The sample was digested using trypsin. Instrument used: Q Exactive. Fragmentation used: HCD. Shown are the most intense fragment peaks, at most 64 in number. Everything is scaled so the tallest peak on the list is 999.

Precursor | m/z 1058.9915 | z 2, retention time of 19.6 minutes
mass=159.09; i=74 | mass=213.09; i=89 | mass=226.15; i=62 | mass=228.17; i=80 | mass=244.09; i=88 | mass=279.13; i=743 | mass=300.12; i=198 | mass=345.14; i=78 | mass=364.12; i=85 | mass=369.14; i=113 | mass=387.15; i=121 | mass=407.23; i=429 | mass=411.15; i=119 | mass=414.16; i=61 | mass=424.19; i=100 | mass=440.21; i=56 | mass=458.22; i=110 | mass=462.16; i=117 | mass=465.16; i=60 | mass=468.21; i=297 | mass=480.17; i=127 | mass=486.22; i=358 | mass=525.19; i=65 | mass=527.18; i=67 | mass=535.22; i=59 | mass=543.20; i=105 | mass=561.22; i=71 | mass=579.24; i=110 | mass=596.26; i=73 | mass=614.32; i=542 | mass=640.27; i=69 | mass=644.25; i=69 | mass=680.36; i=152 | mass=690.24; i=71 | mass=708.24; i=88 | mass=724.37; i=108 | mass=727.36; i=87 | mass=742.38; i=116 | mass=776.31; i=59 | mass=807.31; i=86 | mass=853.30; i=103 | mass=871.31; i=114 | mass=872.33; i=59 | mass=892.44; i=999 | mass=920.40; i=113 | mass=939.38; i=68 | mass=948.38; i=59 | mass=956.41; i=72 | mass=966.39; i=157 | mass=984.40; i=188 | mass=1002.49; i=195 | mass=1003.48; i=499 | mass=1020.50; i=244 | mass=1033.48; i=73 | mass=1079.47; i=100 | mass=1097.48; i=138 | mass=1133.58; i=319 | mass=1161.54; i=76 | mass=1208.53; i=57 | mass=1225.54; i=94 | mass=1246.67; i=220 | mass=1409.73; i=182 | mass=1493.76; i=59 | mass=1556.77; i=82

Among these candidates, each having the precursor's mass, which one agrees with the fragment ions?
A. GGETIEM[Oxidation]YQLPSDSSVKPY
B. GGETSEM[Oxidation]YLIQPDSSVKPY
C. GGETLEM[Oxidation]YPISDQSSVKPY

Answer B: GGETSEM[Oxidation]YLIQPDSSVKPY. Series b and y, matched ions: 6 for A, 17 for B and 6 for C.

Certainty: confident
Annotated peaks: y8 (892.44) | y2 (279.13) | int PDSSVK (614.32) | y9-NH3 (1003.48) | y3 (407.23) | int PDSSV (486.22) | y10 (1133.58) | y9 (1020.50) | y11 (1246.67) | int PDS (300.12) | y9-H2O (1002.49) | b9 (984.40) | y12 (1409.73) | b9-H2O (966.39) | y6 (680.36) | b10 (1097.48) | int PDSS (387.15) | b8 (871.31) | b9-CH4SO (920.40) | b6-H2O (543.20) | b8-H2O (853.30) | b10-H2O (1079.47) | int M[Oxidation]YL (424.19) | b11 (1225.54) | int PD (213.09) | b3 (244.09) | b7 (708.24) | b8-CH4SO (807.31) | int SEM[Oxidation] (364.12) | y13 (1556.77) | int VK (228.17) | b4 (345.14) | b11-CH4SO (1161.54) | b10-CH4SO (1033.48) | a9 (956.41) | b7-H2O (690.24) | b6 (561.22) | b7-CH4SO (644.25) | int SEM[Oxidation]Y (527.18) | int KP (226.15) | b5-H2O (414.16) | int TSEM[Oxidation] (465.16)